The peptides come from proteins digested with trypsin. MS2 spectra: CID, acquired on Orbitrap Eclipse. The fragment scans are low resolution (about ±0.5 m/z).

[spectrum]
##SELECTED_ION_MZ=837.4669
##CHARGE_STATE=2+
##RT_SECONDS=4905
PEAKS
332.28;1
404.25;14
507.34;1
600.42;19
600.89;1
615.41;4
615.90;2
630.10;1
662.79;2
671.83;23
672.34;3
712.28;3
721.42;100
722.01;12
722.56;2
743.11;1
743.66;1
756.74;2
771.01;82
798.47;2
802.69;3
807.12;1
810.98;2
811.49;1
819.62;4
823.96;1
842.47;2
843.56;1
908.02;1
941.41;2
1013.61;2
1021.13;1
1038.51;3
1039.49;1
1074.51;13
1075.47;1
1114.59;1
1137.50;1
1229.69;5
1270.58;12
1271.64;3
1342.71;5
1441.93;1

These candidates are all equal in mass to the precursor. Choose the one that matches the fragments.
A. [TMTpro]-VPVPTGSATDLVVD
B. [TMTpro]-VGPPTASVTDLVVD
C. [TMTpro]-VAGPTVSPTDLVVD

Candidate A: [TMTpro]-VPVPTGSATDLVVD. Count of matched b and y ions: 12 for A, 9 for B and 8 for C.

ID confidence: 99%
Explained peaks:
ion	m/z
b1	404.25
b3	600.42
b5	798.47
b8	1013.61
y11	1074.51
y11 iso1	1075.47
b9	1114.59
b10	1229.69
y13	1270.58
y13 iso1	1271.64
b11	1342.71